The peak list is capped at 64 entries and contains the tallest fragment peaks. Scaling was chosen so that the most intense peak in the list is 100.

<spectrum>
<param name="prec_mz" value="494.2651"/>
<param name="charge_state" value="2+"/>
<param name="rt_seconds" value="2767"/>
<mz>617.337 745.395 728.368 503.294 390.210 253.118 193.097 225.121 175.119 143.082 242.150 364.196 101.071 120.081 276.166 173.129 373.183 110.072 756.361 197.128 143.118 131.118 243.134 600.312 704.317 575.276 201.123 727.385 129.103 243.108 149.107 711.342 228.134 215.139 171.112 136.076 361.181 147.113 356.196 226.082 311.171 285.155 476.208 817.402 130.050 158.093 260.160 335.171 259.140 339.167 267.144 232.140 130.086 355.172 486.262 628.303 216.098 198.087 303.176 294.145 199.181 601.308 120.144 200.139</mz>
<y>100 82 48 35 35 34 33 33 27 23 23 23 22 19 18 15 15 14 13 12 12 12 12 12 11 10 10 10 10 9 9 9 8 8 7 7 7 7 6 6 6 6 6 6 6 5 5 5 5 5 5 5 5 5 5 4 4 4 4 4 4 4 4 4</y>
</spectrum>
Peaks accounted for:
y1	175.12
y2	276.17
y3	390.21
y4	503.29
y5	617.34
y6	745.40
b1	130.05
b2	243.13
y1-NH3	158.09
y2-NH3	259.14
y3-NH3	373.18
y4-NH3	486.26
y5-NH3	600.31
y6-H2O	727.39
y6-NH3	728.37
y6-H2O(2+)	364.20
b2-H2O	225.12
a2	215.14
int(NT-H2O)	198.09
int(NL-CO)	200.14
int(NT)	216.10
int(NL)	228.13
int(IQ)	242.15
int(QN)	243.11
int(IQN)	356.20
Imm-Q	101.07
Match: [+42.0106]-SIQNLNTR 99%
PTMs: acetylation on the N-terminus | Calculated monoisotopic mass: 986.5145 Da | Share of listed intensity explained: 61% | Cleavages seen: 7 of 7 | Source protein: Eukaryotic translation initiation factor eIF1 (eIF1, Q9VZS3) | Position in protein: 2-9 | Organism: Drosophila melanogaster | Precursor neutral mass: 986.516 Da

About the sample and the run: Source organism: Drosophila melanogaster. enzyme=trypsin. Instrument: Q Exactive; fragmentation: HCD.